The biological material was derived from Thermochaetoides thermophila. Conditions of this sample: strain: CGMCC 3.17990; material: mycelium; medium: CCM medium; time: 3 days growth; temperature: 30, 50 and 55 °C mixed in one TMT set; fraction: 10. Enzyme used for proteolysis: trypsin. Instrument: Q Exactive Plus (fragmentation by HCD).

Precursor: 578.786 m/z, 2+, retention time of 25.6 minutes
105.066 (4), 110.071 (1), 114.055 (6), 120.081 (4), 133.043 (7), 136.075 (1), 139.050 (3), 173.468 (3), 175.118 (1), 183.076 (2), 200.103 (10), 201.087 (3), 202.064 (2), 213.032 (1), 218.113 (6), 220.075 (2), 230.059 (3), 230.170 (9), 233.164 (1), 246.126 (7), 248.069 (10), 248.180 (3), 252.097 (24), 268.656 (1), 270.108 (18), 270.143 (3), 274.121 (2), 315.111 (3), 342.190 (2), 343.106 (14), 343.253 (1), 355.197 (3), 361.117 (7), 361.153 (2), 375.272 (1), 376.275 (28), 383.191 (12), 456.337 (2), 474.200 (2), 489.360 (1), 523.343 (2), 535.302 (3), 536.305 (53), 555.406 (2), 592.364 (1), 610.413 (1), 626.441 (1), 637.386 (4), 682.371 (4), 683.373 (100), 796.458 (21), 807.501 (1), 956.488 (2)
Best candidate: (+42.01)-ASC(+57.02)IFC(+57.02)K(+229.16)
Confidence: confident
Formula: C47[13C]4H82N11[15N]O14S2 | Intensity explained: 68% | Bond coverage: 6 of 6 | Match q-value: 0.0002 | Protein's organism: Chaetomium thermophilum | Stretches of unproven order: none
Interpreted peaks:
- 114.06: b1
- 120.08: immonium F
- 133.04: immonium C(cam)
- 183.08: b2-18
- 201.09: b2
- 220.08: int. SC(+57.02)-28
- 230.06: int. SC(+57.02)-18
- 230.17: tag ion
- 246.13: int. C(+57.02)I-28
- 248.07: int. SC(+57.02)
- 274.12: int. C(+57.02)I
- 343.11: b3-18
- 361.12: b3
- 361.15: int. SC(+57.02)I
- 376.28: y1
- 474.20: b4
- 536.31: y2
- 683.37: y3
- 796.46: y4
- 956.49: y5